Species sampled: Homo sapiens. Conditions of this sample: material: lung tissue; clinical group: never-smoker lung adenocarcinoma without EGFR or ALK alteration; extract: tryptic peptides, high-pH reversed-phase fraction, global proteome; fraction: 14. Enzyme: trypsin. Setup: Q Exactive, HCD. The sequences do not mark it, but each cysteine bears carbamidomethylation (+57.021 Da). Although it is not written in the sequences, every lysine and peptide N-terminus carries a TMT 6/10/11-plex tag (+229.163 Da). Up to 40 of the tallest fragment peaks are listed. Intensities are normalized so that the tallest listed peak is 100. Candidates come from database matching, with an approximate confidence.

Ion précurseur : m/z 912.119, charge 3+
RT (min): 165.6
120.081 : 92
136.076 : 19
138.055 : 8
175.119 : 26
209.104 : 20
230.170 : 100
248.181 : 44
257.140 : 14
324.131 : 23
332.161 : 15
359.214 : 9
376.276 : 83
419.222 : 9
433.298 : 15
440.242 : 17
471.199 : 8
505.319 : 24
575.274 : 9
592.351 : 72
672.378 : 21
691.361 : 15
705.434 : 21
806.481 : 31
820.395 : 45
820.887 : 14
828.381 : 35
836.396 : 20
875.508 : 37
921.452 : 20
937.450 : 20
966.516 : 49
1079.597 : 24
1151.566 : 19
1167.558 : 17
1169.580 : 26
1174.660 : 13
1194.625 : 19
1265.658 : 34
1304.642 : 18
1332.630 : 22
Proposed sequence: unassigned
Observed mass: 2733.335 Da